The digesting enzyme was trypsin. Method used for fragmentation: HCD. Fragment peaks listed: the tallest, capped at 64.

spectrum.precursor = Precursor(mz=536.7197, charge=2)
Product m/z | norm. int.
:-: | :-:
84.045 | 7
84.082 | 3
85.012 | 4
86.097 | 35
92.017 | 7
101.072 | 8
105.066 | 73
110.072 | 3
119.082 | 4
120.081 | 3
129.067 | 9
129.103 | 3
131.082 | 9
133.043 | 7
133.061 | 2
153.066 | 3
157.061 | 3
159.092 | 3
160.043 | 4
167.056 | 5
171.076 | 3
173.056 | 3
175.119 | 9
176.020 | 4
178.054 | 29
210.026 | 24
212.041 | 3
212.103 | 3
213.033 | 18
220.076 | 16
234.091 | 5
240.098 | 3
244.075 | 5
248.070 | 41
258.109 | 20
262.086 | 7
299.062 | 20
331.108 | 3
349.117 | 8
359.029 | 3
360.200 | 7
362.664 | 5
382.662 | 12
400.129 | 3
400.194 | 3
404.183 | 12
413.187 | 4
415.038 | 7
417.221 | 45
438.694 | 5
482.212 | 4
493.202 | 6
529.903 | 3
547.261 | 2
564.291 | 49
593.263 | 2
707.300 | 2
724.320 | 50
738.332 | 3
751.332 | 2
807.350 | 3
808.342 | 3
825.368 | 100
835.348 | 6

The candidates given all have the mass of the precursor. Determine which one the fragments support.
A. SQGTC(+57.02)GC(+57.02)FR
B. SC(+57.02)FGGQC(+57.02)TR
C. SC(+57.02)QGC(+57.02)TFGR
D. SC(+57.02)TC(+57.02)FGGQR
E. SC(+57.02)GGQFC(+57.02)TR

D: SC(+57.02)TC(+57.02)FGGQR. b and y ions matched in the spectrum: 3 for A, 5 for B, 5 for C, 11 for D and 5 for E.

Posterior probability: 0.99
Peak identities:
m/z 825.368: y7
m/z 724.320: y6
m/z 564.291: y5
m/z 417.221: y4
m/z 248.070: b2
m/z 220.076: a2
m/z 404.183: y7-18^2+
m/z 175.119: y1
m/z 101.072: immonium Q
m/z 349.117: b3
m/z 84.045: immonium Q-17
m/z 262.086: internal C(+57.02)T
m/z 360.200: y3
m/z 133.043: immonium C(cam)
m/z 493.202: y8^2+
m/z 244.075: internal C(+57.02)T-18
m/z 362.664: y6^2+
m/z 234.091: internal C(+57.02)T-28
m/z 413.187: y7^2+
m/z 807.350: y7-18
m/z 331.108: b3-18
m/z 808.342: y7-17
m/z 400.194: y4-17
m/z 120.081: immonium F
m/z 707.300: y6-17
m/z 547.261: y5-17